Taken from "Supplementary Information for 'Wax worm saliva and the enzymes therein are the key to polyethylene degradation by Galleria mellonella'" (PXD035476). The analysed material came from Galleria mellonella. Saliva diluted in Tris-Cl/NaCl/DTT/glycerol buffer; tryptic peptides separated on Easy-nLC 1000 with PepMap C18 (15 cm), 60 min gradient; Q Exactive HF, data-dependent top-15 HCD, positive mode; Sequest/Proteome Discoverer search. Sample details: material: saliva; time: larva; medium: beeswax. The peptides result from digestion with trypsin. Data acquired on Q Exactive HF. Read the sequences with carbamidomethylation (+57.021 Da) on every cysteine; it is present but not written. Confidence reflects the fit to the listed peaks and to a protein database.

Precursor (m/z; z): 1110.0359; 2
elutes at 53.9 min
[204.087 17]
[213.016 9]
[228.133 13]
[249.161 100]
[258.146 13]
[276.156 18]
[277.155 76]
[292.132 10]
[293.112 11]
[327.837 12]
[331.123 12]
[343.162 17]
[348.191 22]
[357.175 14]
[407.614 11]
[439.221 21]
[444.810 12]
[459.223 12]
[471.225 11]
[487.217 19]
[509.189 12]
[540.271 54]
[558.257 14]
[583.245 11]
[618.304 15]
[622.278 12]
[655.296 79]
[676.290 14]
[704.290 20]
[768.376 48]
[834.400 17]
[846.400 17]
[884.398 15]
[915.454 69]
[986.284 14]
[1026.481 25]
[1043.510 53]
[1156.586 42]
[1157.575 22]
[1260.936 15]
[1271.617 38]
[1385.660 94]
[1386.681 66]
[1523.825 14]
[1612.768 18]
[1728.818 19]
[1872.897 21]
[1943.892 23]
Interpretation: YLASGDNINDIQFIDTYEK 99%
Modified residues: none | Elemental formula: C99H147N23O35 | Share of listed intensity explained: 71% | Backbone bonds with an ion: 13 of 18 | From protein: Arylphorin (LOC113516268, Q24995) | Protein's organism: Galleria mellonella | Neutral mass: 2218.057 Da | Residues the ladder does not order: Y1-L2, S4-D6, N7-I8, E18-K19
Fragment matches: int. NI = 228.13 | a2 = 249.16 | y2-H2O = 258.15 | y2 = 276.16 | b2 = 277.16 | int. YE = 293.11 | int. ASGD = 331.12 | int. DNI = 343.16 | b3 = 348.19 | int. DIQ = 357.18 | y3 = 439.22 | int. DTYE = 509.19 | y4 = 540.27 | y5 = 655.30 | b7-NH3 = 704.29 | y6 = 768.38 | b8 = 834.40 | y15-NH3++ = 884.40 | y7 = 915.45 | y8-NH3 = 1026.48 | y8 = 1043.51 | y9 = 1156.59 | y10 = 1271.62 | y11 = 1385.66 | y13 = 1612.77 | b17 = 1943.89